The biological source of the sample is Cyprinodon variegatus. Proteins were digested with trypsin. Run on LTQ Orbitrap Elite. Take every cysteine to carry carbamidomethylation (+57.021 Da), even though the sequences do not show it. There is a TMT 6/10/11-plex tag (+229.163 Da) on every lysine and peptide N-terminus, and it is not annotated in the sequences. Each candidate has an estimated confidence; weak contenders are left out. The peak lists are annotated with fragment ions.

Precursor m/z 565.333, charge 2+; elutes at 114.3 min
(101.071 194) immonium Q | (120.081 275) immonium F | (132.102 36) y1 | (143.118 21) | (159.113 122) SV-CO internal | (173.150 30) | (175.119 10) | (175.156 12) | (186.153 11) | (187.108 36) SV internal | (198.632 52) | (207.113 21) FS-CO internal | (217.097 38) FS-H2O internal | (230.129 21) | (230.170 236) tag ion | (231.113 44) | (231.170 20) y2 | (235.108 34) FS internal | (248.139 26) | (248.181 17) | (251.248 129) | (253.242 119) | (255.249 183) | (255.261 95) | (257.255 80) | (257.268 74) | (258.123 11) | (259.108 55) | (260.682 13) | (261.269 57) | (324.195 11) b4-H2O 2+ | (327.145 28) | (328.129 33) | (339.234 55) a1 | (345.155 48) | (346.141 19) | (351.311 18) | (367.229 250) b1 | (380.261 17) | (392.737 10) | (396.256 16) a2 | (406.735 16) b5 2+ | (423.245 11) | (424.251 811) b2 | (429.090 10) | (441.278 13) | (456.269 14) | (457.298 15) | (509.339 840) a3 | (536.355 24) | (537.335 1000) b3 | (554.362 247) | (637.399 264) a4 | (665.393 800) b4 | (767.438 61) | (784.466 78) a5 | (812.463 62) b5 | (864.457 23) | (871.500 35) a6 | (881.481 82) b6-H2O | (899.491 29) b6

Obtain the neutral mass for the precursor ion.
Subtract 1.00728 from the m/z and multiply the result by 2: 1128.651 Da.

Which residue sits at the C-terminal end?
That is leucine or isoleucine (L/I).

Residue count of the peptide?
8 amino acid residues.

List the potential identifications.
HGIQFSVI
Assignment confidence: near certain
Runners-up: none

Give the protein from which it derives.
Saccharopine dehydrogenase-like oxidoreductase (A0A3Q2GFU3), residues 417 to 424.